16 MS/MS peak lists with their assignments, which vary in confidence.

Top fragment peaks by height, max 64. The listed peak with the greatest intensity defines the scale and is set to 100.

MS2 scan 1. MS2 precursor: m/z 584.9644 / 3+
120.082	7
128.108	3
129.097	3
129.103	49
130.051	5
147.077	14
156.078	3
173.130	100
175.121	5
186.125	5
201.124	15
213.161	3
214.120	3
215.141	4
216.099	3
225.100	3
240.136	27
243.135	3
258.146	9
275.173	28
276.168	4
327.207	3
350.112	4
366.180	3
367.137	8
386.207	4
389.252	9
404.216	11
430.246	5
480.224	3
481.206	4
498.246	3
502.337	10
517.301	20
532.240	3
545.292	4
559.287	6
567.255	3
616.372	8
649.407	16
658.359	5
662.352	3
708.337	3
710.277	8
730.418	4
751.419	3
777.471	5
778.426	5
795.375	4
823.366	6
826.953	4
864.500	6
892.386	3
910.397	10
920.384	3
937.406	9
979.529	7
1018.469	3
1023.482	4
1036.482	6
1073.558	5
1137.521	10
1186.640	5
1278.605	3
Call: SLNN[Deamidated]HLDDLNVLEKQ
Chance of being right: 50%
Competing matches: SLN[Deamidated]NHLDDLNVLEKQ [45%]
Too few site-determining ions to place the modification firmly.
Identified fragments for the first candidate: y1-NH3 = 130.051, y1 = 147.077, a2 = 173.130, int. NV-CO = 186.125, b2 = 201.124, int. VL = 213.161, int. NV = 214.120, int. LE-CO = 215.141, int. LE = 243.135, y2-NH3 = 258.146, y2 = 275.173, int. LNV = 327.207, int. N[Deamidated]HL = 366.180, int. NN[Deamidated]H = 367.137, y3-H2O = 386.207, y3 = 404.216, int. LNN[Deamidated]H = 480.224, int. N[Deamidated]HLD = 481.206, y4 = 517.301, b5 = 567.255, y5 = 616.372, y11^2 = 662.352, y6 = 730.418, b7 = 795.375, b8-H2O = 892.386, b8 = 910.397, b9 = 1023.482, y9 = 1073.558, b10 = 1137.521, y10 = 1186.640

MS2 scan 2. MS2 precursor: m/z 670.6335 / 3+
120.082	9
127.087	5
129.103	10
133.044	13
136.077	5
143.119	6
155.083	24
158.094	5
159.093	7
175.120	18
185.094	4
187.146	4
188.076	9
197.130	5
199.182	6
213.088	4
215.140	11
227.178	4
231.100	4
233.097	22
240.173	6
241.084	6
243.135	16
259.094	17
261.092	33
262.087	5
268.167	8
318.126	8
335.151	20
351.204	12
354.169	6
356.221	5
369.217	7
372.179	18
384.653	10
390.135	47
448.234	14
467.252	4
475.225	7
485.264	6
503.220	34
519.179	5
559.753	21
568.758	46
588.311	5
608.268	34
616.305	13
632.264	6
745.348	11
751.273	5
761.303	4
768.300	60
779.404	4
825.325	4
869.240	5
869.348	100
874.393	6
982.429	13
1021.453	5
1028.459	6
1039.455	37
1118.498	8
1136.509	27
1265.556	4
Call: MEELIEEPGLTC[Carbamidomethyl]C[Carbamidomethyl]IC[Carbamidomethyl]R
Chance of being right: 99%
Intensity explained: 88% | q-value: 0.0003
Identified fragments: int. PG-CO = 127.087, imm. C(cam) = 133.044, int. PG = 155.083, y1-NH3 = 158.094, y1 = 175.120, int. LT-CO = 187.146, int. LT-H2O = 197.130, int. LI-CO = 199.182, int. LT = 215.140, int. LI = 227.178, int. EE-CO = 231.100, a2 = 233.097, int. EE-H2O = 241.084, int. EL = 243.135, int. EE = 259.094, b2 = 261.092, int. TC[Carbamidomethyl] = 262.087, int. PGL = 268.167, y2-NH3 = 318.126, y2 = 335.151, int. EEL-H2O = 354.169, int. ELI = 356.221, int. PGLT = 369.217, int. EEL = 372.179, y5^2 = 384.653, b3 = 390.135, y3 = 448.234, a4 = 475.225, int. EELI = 485.264, b4 = 503.220, y9-H2O^2 = 559.753, y9^2 = 568.758, a5 = 588.311, y4 = 608.268, b5 = 616.305, b6 = 745.348, y5-NH3 = 751.273, y5 = 768.300, y6 = 869.348, b7 = 874.393, y7 = 982.429, b9 = 1028.459, y8 = 1039.455, y9-H2O = 1118.498, y9 = 1136.509, y10 = 1265.556

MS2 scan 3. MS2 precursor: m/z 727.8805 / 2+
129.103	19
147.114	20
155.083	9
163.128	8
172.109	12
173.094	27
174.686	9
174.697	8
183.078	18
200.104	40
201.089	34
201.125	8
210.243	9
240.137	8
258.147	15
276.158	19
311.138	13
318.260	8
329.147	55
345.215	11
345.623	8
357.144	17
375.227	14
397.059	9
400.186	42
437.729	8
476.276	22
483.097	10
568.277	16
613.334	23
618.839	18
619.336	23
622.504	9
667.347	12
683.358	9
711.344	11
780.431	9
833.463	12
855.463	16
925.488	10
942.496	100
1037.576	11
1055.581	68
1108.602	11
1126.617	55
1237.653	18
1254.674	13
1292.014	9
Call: AQ[Deamidated]QALSELHTVEK
Chance of being right: 50%
Competing matches: AQQ[Deamidated]ALSELHTVEK [45%]
Too few site-determining ions to place the modification firmly.
Identified fragments for the first candidate: y1-H2O = 129.103, y1 = 147.114, int. QA-CO = 172.109, a2 = 173.094, b2-H2O = 183.078, int. QA = 200.104, b2 = 201.089, int. LS = 201.125, y2-H2O = 258.147, y2 = 276.158, b3-H2O = 311.138, b3 = 329.147, y3 = 375.227, b4 = 400.186, y4 = 476.276, y5 = 613.334, y11-H2O^2 = 618.839, y11-NH3^2 = 619.336, y12-H2O^2 = 683.358, y7 = 855.463, y8 = 942.496, y9-H2O = 1037.576, y9 = 1055.581, y10-H2O = 1108.602, y10 = 1126.617, y11-NH3 = 1237.653, y11 = 1254.674

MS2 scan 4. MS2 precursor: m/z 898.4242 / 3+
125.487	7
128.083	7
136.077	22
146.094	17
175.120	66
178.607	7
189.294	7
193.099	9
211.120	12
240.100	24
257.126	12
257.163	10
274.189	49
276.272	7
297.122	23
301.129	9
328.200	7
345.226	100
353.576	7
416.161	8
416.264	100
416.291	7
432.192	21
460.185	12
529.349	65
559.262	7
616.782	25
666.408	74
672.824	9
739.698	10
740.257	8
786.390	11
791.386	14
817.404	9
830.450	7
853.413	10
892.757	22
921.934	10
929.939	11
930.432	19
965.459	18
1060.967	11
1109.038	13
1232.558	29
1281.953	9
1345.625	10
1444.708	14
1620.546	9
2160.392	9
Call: QQGYSTVSHFNIVHYDC[Trioxidation]HLAAVR
Chance of being right: 90%
Intensity explained: 80%
Identified fragments: imm. Y = 136.077, y1 = 175.120, b2-NH3 = 240.100, b2 = 257.126, y2-NH3 = 257.163, y2 = 274.189, b3-NH3 = 297.122, int. HY = 301.129, y3-NH3 = 328.200, y3 = 345.226, int. HYD = 416.161, y4 = 416.264, b4-NH3 = 460.185, y5 = 529.349, b10-H2O^2 = 559.262, y10^2 = 616.782, y6 = 666.408, b12-H2O^2 = 672.824, b14-NH3^2 = 791.386, y7 = 817.404, y14^2 = 853.413, prec-NH3^3 = 892.757, b16-H2O^2 = 929.939, b16-NH3^2 = 930.432, y16^2 = 965.459, y19^2 = 1109.038, y10 = 1232.558, b12-NH3 = 1345.625, y12 = 1444.708

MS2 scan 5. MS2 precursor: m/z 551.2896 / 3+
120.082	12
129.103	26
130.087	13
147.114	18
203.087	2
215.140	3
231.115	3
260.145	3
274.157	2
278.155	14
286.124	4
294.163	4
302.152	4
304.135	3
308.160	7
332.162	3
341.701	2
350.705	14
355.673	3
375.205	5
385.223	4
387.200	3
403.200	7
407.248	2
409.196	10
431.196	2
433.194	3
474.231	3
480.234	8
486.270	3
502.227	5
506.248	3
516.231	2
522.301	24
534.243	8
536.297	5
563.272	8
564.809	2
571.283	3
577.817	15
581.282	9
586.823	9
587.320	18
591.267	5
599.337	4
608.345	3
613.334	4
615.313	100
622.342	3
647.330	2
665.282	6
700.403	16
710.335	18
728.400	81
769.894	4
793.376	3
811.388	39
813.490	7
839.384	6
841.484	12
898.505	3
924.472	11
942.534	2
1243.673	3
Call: LDRTEIITFT[Dehydrated]AMMK
Chance of being right: 55%
Identified fragments: imm. F = 120.082, y1-H2O = 129.103, y1-NH3 = 130.087, y1 = 147.114, int. AM = 203.087, int. IT = 215.140, int. FT[Dehydrated] = 231.115, y2-H2O = 260.145, y2 = 278.155, int. T[Dehydrated]AM = 286.124, int. FT[Dehydrated]A = 302.152, b5^2 = 308.160, int. TFT[Dehydrated] = 332.162, y6^2 = 355.673, b3 = 385.223, int. RTE = 387.200, int. TFT[Dehydrated]A = 403.200, y3 = 409.196, int. FT[Dehydrated]AM = 433.194, y4 = 480.234, b4 = 486.270, int. DRTE = 502.227, b9-H2O^2 = 536.297, y5 = 563.272, b10-H2O^2 = 577.817, b10^2 = 586.823, a5 = 587.320, b11-H2O^2 = 613.334, b5 = 615.313, b11^2 = 622.342, a6 = 700.403, y6 = 710.335, b6 = 728.400, y13^2 = 769.894, y7-H2O = 793.376, y7 = 811.388, a7 = 813.490, b7 = 841.484, y8 = 924.472, b8 = 942.534, b11 = 1243.673

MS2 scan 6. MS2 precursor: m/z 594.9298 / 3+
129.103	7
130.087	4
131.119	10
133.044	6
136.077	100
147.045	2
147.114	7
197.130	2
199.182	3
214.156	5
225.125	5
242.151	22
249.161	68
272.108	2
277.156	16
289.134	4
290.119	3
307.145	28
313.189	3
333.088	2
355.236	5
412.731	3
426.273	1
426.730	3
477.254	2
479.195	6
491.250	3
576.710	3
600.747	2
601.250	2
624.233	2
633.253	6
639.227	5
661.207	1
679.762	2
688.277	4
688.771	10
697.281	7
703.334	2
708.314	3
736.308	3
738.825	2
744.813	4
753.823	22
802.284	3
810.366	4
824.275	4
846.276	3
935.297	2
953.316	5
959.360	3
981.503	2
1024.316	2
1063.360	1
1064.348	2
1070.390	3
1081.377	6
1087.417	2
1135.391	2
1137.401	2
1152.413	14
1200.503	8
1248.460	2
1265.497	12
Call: YILQLAQEYC[Carbamidomethyl]GDC[Carbamidomethyl]K and a sodium ion in place of a proton (+21.982 Da), position not fixed by the fragments
Chance of being right: 90%
Identified fragments: y1-H2O = 129.103, y1-NH3 = 130.087, imm. C(cam) = 133.044, imm. Y = 136.077, y1 = 147.114, int. LQ-CO = 214.156, int. LQ = 242.151, a2 = 249.161, b2 = 277.156, y2-H2O = 289.134, y2-NH3 = 290.119, y2 = 307.145, int. QLA = 313.189, int. C[Carbamidomethyl]GD = 333.088, int. ILQ = 355.236, int. LQLA = 426.273, y4 = 479.195, y9^2 = 576.710, y10^2 = 633.253, y5 = 639.227, y11-H2O^2 = 688.277, y11-NH3^2 = 688.771, y11^2 = 697.281, y12-H2O^2 = 744.813, y12^2 = 753.823, y6 = 802.284, y13^2 = 810.366, y7-H2O = 935.297, y7 = 953.316, b8 = 981.503, y8-H2O = 1063.360, y8-NH3 = 1064.348, y8 = 1081.377, y9-NH3 = 1135.391, y9 = 1152.413, y10-NH3 = 1248.460, y10 = 1265.497

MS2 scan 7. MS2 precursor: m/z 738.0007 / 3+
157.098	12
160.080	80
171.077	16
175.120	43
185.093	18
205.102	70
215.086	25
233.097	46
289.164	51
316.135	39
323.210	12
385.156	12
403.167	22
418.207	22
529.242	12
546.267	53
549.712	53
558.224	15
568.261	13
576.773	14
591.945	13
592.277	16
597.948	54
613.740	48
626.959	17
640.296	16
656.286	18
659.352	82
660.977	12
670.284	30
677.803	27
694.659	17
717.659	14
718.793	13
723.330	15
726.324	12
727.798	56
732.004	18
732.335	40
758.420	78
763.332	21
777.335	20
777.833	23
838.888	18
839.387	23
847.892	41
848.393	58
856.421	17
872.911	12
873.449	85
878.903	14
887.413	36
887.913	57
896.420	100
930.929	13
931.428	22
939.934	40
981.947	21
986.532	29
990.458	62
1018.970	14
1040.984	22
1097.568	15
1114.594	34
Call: MTTSPPKDSDQLDVIQENR with a calcium ion in place of two protons (+37.947 Da); the site is not settled
Chance of being right: 90%
Identified fragments: int. SP-CO = 157.098, y1 = 175.120, int. SP = 185.093, a2 = 205.102, b2-H2O = 215.086, b2 = 233.097, y2 = 289.164, b3-H2O = 316.135, int. PPK = 323.210, b4-H2O = 403.167, y3 = 418.207, y4-NH3 = 529.242, y4 = 546.267, b10^2 = 549.712, b11^2 = 613.740, y16^3 = 626.959, y5 = 659.352, b12^2 = 670.284, y11^2 = 677.803, b13-H2O^2 = 718.793, b13^2 = 727.798, prec-H2O^3 = 732.004, prec-NH3^3 = 732.335, y6 = 758.420, b14^2 = 777.335, b14^2 isotope = 777.833, y14-H2O^2 = 838.888, y14-NH3^2 = 839.387, y14^2 = 847.892, y14^2 isotope = 848.393, y7-NH3 = 856.421, y7 = 873.449, y15-H2O^2 = 887.413, y15-NH3^2 = 887.913, y15^2 = 896.420, y16-H2O^2 = 930.929, y16-NH3^2 = 931.428, y16^2 = 939.934, y17-NH3^2 = 981.947, y8 = 986.532, y17^2 = 990.458, y18^2 = 1040.984, y9-NH3 = 1097.568, y9 = 1114.594

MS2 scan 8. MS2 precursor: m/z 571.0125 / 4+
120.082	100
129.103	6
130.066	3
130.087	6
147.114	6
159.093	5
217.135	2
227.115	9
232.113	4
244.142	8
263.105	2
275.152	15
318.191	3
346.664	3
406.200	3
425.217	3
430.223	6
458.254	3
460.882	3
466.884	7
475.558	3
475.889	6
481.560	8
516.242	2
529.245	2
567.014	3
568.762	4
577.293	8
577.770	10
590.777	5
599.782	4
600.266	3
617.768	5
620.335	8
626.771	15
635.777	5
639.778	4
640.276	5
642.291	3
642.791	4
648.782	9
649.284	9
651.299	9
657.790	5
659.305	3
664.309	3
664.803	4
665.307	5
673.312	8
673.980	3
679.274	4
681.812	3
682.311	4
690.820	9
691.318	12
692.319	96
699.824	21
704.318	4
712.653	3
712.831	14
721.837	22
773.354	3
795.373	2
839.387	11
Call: SRWFDFPFTREEALQADK with a calcium ion in place of two protons (+37.947 Da) (unlocalised)
Chance of being right: 40%
Identified fragments: imm. F = 120.082, y1-H2O = 129.103, y1-NH3 = 130.087, y1 = 147.114, imm. W = 159.093, b2-NH3 = 227.115, b2 = 244.142, int. FD = 263.105, b5^2 = 346.664, b3 = 430.223, y12^3 = 481.560, int. TREE = 516.242, b4 = 577.293, y10-H2O^2 = 590.777, y10^2 = 599.782, y11-H2O^2 = 664.309, y11-NH3^2 = 664.803, y11-NH3^2 isotope = 665.307, y11^2 = 673.312, b5 = 692.319, y12-H2O^2 = 712.831, y12^2 = 721.837, y13^2 = 795.373, b6 = 839.387

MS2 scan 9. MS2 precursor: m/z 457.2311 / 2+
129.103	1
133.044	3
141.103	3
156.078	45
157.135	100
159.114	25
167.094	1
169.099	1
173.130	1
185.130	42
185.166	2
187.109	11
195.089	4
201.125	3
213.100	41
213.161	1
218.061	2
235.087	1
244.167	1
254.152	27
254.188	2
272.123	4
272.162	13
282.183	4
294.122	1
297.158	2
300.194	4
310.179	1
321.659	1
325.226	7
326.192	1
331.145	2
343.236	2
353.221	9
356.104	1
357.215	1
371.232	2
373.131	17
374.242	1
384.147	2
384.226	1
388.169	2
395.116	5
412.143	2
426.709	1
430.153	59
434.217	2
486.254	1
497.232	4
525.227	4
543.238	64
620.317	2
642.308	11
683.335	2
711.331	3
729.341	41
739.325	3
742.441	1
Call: ALSVLGC[Carbamidomethyl]GH
Chance of being right: 99%
Intensity explained: 91% | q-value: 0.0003
Identified fragments: imm. C(cam) = 133.044, y1 = 156.078, a2 = 157.135, int. SV-CO = 159.114, int. SV-H2O = 169.099, int. LS-CO = 173.130, b2 = 185.130, int. VL-CO = 185.166, int. SV = 187.109, y2-H2O = 195.089, int. LS = 201.125, y2 = 213.100, int. VL = 213.161, int. GC[Carbamidomethyl] = 218.061, a3 = 244.167, b3-H2O = 254.152, y5^2 = 272.123, b3 = 272.162, int. LSV-H2O = 282.183, int. LSV = 300.194, y6^2 = 321.659, int. LGC[Carbamidomethyl] = 331.145, a4 = 343.236, b4-H2O = 353.221, int. SVLG = 357.215, b4 = 371.232, y3 = 373.131, int. LGC[Carbamidomethyl]G = 388.169, y4-H2O = 412.143, y4 = 430.153, y5 = 543.238, y6 = 642.308, y7-H2O = 711.331, y7 = 729.341

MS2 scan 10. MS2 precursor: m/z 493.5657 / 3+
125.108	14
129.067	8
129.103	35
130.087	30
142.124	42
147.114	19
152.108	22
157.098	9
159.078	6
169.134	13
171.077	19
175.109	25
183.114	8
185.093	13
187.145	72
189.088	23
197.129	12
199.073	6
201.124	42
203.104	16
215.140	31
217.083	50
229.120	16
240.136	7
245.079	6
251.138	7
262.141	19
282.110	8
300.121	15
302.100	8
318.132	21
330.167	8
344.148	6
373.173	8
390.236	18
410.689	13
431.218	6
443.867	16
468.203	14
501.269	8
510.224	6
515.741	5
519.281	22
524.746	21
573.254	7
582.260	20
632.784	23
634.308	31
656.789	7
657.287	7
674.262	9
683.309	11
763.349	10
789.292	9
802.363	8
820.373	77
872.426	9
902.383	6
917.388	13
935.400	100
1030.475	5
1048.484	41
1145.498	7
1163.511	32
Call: LTTDLDGEDEKDK
Chance of being right: 99%
Intensity explained: 81% | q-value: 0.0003
Identified fragments: y1-H2O = 129.103, y1-NH3 = 130.087, y1 = 147.114, int. TT-CO = 175.109, int. TT-H2O = 185.093, a2 = 187.145, int. TD-CO = 189.088, b2-H2O = 197.129, int. TD-H2O = 199.073, int. DL-CO = 201.124, int. TT = 203.104, b2 = 215.140, int. TD = 217.083, int. DL = 229.120, int. ED = 245.079, y4-H2O^2 = 251.138, y2 = 262.141, int. TTD-H2O = 300.121, int. DGE = 302.100, int. TTD = 318.132, int. TDL = 330.167, int. DLD = 344.148, y6-H2O^2 = 373.173, y3 = 390.236, y7^2 = 410.689, b4 = 431.218, y8^2 = 468.203, y4-H2O = 501.269, y9-H2O^2 = 515.741, y4 = 519.281, y9^2 = 524.746, y10-H2O^2 = 573.254, y10^2 = 582.260, y11^2 = 632.784, y5 = 634.308, y12^2 = 683.309, y6 = 763.349, y7-H2O = 802.363, y7 = 820.373, y8-H2O = 917.388, y8 = 935.400, y9-H2O = 1030.475, y9 = 1048.484, y10-H2O = 1145.498, y10 = 1163.511

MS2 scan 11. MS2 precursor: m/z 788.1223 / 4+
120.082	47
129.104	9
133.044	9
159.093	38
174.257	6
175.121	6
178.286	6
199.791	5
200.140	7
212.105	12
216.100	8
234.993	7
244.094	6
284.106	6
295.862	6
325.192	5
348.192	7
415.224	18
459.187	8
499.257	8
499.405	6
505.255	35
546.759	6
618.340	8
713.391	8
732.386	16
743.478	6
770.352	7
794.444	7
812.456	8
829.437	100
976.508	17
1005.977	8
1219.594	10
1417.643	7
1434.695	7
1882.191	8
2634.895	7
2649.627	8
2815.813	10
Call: LPSSVQTVC[Carbamidomethyl]ESWNNINTNEFPNIGSWR
Chance of being right: 90%
Intensity explained: 75% | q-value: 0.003
Identified fragments: imm. F = 120.082, imm. C(cam) = 133.044, imm. W = 159.093, y1 = 175.121, int. PN = 212.105, int. NT = 216.100, int. NE = 244.094, int. PNI = 325.192, y7^2 = 415.224, int. NTNE = 459.187, int. PSSVQ = 499.257, y4 = 505.255, y5 = 618.340, b7 = 713.391, y6 = 732.386, b8-H2O = 794.444, b8 = 812.456, y7 = 829.437, y8 = 976.508, y10 = 1219.594, y12 = 1434.695

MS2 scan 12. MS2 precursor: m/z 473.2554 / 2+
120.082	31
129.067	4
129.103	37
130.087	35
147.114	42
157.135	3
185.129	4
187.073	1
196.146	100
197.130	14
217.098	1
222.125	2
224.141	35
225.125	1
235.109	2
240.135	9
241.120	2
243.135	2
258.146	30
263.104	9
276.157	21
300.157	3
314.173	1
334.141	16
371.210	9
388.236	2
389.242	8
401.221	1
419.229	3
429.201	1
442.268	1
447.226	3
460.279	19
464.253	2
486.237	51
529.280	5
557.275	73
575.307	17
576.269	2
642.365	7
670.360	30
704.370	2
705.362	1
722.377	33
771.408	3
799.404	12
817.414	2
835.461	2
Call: unidentified

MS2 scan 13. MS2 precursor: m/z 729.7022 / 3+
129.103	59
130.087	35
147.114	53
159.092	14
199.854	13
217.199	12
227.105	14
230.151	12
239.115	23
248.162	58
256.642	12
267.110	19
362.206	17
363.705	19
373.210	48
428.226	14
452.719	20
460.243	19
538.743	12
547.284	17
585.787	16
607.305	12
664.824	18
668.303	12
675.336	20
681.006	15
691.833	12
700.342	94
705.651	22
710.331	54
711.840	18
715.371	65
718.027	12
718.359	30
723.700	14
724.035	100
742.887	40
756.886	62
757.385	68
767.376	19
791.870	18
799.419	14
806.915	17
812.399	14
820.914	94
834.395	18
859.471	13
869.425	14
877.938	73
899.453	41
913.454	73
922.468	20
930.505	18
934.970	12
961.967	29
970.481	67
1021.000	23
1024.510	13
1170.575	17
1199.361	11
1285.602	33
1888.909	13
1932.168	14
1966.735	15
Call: [Carbamyl]-LARGREEWESAALQNANTK
Chance of being right: 60%
Identified fragments: a1 = 129.103, y1-NH3 = 130.087, y1 = 147.114, imm. W = 159.092, y2-H2O = 230.151, y2 = 248.162, y3 = 362.206, b6^2 = 363.705, b7^2 = 428.226, y5 = 547.284, b9^2 = 585.787, b11^2 = 664.824, y6 = 675.336, b12-NH3^2 = 691.833, b12^2 = 700.342, prec-H2O^3 = 723.700, prec-NH3^3 = 724.035, b13^2 = 756.886, b13^2 isotope = 757.385, b14-NH3^2 = 812.399, b14^2 = 820.914, y8 = 859.471, b15-NH3^2 = 869.425, b15^2 = 877.938, b16^2 = 913.454, y9 = 930.505, b17-NH3^2 = 961.967, b17^2 = 970.481, b18^2 = 1021.000, b8-NH3 = 1024.510, b9 = 1170.575

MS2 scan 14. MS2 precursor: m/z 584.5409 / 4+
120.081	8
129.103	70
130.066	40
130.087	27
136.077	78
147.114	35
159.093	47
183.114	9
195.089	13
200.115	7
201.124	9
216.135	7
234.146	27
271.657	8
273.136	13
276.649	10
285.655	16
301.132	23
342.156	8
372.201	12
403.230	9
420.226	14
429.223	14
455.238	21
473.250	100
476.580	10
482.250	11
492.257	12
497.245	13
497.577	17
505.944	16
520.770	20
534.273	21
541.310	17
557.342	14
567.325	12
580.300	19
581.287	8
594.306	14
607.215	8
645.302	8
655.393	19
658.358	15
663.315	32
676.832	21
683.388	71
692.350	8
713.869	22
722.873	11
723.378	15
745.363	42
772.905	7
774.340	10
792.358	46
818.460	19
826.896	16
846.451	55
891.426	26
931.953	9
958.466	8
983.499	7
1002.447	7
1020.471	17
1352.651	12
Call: [Carbamyl]-RATTPLYHGFKEVEENWSK
Chance of being right: 80%
Identified fragments: imm. F = 120.081, y1-H2O = 129.103, y1-NH3 = 130.087, imm. Y = 136.077, y1 = 147.114, imm. W = 159.093, int. HG = 195.089, b1 = 200.115, y2-H2O = 216.135, y2 = 234.146, int. YH-CO = 273.136, b5-H2O^2 = 276.649, b5^2 = 285.655, int. YH = 301.132, int. HGF = 342.156, b3 = 372.201, y3 = 420.226, b4-H2O = 455.238, b4 = 473.250, b12^3 = 482.250, b8^2 = 492.257, y12^3 = 497.245, y12^3 isotope = 497.577, b9^2 = 520.770, y4 = 534.273, b10^2 = 594.306, y5-H2O = 645.302, a6 = 655.393, b11^2 = 658.358, y5 = 663.315, y11^2 = 676.832, b6 = 683.388, b12-H2O^2 = 713.869, b12^2 = 722.873, b12^2 isotope = 723.378, y12^2 = 745.363, y6-H2O = 774.340, y6 = 792.358, a7 = 818.460, y13^2 = 826.896, b7 = 846.451, y7 = 891.426, y15^2 = 931.953, b16^2 = 958.466, b8 = 983.499, y8-H2O = 1002.447, y8 = 1020.471, y11 = 1352.651

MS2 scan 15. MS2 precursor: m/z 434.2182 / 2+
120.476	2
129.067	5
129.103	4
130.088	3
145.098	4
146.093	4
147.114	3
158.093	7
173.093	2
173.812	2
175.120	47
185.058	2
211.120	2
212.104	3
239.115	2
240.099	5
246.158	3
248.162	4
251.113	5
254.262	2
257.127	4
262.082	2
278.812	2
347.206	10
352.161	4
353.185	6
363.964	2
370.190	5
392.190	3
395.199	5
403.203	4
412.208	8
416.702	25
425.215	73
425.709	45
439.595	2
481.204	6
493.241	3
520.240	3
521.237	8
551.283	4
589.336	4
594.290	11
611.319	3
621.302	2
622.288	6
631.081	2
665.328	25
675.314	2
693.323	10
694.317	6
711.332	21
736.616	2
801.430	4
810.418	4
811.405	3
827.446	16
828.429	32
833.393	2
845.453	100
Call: QQLETAR with a sodium ion in place of a proton (+21.982 Da); the site is not settled
Chance of being right: 90%
Identified fragments: int. TA-CO = 145.098, y1-NH3 = 158.093, int. TA = 173.093, y1 = 175.120, b2-H2O = 239.115, b2-NH3 = 240.099, y2 = 246.158, b2 = 257.127, y3 = 347.206, b3-NH3 = 353.185, y6^2 = 370.190, prec-H2O^2 = 425.215, prec-NH3^2 = 425.709, y4-NH3 = 481.204, a4 = 493.241, b4 = 521.237, y5-NH3 = 594.290, y5 = 611.319, b5 = 622.288, a6 = 665.328, b6-H2O = 675.314, b6 = 693.323

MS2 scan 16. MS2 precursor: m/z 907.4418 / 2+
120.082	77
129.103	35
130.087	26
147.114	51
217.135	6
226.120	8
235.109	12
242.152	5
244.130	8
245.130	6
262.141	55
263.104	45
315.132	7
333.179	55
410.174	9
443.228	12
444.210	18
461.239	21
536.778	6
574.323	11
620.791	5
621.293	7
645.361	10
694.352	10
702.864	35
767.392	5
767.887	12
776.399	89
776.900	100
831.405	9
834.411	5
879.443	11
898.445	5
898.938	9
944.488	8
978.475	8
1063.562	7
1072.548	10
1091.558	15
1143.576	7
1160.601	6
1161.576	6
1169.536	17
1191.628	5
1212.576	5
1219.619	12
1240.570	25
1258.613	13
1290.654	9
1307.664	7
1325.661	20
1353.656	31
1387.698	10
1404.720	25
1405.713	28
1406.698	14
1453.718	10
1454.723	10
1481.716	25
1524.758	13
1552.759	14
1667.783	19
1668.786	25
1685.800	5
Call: FDFPFTREEALQADK
Chance of being right: 99%
Intensity explained: 87% | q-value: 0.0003
Identified fragments: imm. F = 120.082, y1-H2O = 129.103, y1-NH3 = 130.087, y1 = 147.114, int. FP-CO = 217.135, a2 = 235.109, int. LQ = 242.152, y2-H2O = 244.130, int. FP = 245.130, y2 = 262.141, b2 = 263.104, int. QAD = 315.132, y3 = 333.179, b3 = 410.174, y4-H2O = 443.228, y4-NH3 = 444.210, y4 = 461.239, y5 = 574.323, b10^2 = 620.791, b10^2 isotope = 621.293, y6 = 645.361, y12-NH3^2 = 694.352, y12^2 = 702.864, y13-H2O^2 = 767.392, y13-NH3^2 = 767.887, y13^2 = 776.399, y13^2 isotope = 776.900, prec-H2O^2 = 898.445, prec-NH3^2 = 898.938, y10-NH3 = 1143.576, y10 = 1160.601, b9 = 1169.536, a10 = 1212.576, b10 = 1240.570, y11 = 1307.664, a11 = 1325.661, b11 = 1353.656, y12-NH3 = 1387.698, y12 = 1404.720, y12 isotope = 1405.713, a12 = 1453.718, a12 isotope = 1454.723, b12 = 1481.716, a13 = 1524.758, b13 = 1552.759, b14 = 1667.783, b14 isotope = 1668.786

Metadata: Cleaved with trypsin. The peptide ions were fragmented by HCD; the mass spectrometer was Orbitrap Exploris 480.